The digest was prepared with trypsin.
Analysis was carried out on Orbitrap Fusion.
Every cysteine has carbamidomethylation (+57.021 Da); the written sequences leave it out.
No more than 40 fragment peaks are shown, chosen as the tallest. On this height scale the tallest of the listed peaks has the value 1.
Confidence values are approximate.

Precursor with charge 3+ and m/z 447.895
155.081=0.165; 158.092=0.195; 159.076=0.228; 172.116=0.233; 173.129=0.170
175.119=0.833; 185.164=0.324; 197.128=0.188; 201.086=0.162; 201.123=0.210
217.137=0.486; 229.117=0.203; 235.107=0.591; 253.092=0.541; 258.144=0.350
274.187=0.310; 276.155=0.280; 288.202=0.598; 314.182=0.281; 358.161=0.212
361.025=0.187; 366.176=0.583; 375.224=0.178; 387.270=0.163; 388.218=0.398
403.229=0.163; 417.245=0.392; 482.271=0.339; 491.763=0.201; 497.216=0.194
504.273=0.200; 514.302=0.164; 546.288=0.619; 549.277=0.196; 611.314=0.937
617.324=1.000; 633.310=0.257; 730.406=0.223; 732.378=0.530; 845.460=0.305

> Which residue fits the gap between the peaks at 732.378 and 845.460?
The observed gap, 113.082, agrees with the residue mass of leucine or isoleucine (L/I), 113.084.

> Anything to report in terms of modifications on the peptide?
No modification to report.

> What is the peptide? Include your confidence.
#1 MIDHIVEEVEK 99%

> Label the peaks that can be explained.
y2	276.155
y3	375.224
y5	633.310
y6	732.378
y7	845.460
y8(2+)	491.763
y9(2+)	549.277
b4	497.216
y2-18	258.144
a2	217.137
internal VEE	358.161
internal IDH	366.176

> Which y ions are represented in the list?
y2, y3, y5, y6, y7, y8 and y9.